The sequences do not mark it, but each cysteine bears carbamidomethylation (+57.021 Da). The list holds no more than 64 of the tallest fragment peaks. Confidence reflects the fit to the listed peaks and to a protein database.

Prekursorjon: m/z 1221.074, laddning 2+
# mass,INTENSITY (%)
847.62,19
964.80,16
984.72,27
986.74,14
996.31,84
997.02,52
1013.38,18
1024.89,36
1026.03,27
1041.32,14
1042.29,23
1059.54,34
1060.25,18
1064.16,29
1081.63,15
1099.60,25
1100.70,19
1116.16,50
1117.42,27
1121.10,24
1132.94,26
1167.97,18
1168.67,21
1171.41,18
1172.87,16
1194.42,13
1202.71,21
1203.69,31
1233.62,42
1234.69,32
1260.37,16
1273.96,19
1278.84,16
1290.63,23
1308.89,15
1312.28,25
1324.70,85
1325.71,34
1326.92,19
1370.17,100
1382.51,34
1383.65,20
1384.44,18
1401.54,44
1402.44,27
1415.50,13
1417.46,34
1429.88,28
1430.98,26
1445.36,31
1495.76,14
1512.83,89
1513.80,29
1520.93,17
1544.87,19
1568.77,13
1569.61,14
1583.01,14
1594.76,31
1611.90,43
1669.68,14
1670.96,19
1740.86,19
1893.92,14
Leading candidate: NSLGTDIEVGMPENHIWAGGSEK
Confidence: fairly high
Mods: none | Chemical formula: C104H161N29O37S | Intensity explained: 30% | Cleavages seen: 9 of 22 | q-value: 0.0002
Labelled peaks:
y8 847.62
y9 984.72
y12 1324.70
y14 1512.83
y15 1611.90
y16 1740.86
y20++ 1064.16
b10 986.74
b11 1117.42
b15 1594.76
b17 1893.92
y10-NH3 1081.63
y14-NH3 1495.76
b11-H2O 1099.60
b11-H2O M+1 1100.70
y12 M+1 1325.71
y14 M+1 1513.80

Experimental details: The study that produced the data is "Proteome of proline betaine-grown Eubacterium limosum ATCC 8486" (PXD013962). Origin (species): Eubacterium limosum. Sample conditions: strain: ATCC 8486; material: cells; medium: defined medium with 50 mM proline betaine; treatment: growth substrate proline betaine. enzyme=trypsin. Instrument of acquisition: Orbitrap Fusion. MS2 resolution: low (0.5 m/z tolerance).